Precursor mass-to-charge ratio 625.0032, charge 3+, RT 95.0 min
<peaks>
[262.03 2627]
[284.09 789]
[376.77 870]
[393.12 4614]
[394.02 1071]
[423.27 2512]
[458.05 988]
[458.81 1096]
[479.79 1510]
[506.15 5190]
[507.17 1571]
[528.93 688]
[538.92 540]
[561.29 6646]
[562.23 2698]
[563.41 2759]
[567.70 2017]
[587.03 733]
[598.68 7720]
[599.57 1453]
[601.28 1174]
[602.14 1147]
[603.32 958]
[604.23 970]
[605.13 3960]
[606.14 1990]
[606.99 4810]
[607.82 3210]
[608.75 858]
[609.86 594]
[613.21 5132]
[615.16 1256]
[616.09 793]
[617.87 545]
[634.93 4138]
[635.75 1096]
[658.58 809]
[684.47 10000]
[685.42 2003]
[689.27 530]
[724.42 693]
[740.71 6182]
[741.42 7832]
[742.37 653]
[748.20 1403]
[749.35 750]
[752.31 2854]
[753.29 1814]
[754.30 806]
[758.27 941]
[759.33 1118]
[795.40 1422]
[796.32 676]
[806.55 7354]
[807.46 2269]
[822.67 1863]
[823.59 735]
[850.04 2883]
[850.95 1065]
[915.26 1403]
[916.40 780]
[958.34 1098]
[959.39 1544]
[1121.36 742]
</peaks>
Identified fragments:
* 262.03 = y2 +SR
* 393.12 = y3 +M
* 506.15 = y4 +I
* 605.13 = y5 +V
* 752.31 = y6 +F
* 376.77 = y6(2+)
* 915.26 = y7 +Y
* 458.05 = y7(2+)
* 563.41 = y9(2+) +PL
* 795.40 = y13(2+)
* 284.09 = b2 +(cam)-II
* 601.28 = b5 +TTD
* 748.20 = b6 +F
* 423.27 = b7(2+) +P
* 958.34 = b8 +L
* 479.79 = b8(2+)
* 1121.36 = b9 +Y
* 561.29 = b9(2+)
* 634.93 = b10(2+) +F
* 684.47 = b11(2+) +V
* 740.71 = b12(2+) +I
* 806.55 = b13(2+) +M
* 850.04 = b14(2+) +S
* 394.02 = y3+i
* 507.17 = y4+i
* 606.14 = y5+i
* 749.35 = b6+i
* 753.29 = y6+i
* 916.40 = y7+i
Top candidate: (cam)-IITTDFPLYFVIMSR (uncertain, 60%)
Neutral mass: 1871.988 Da

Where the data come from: Digestion enzyme: trypsin. The experiment used CID for fragmentation. The fragment scans are low resolution (about ±0.5 m/z).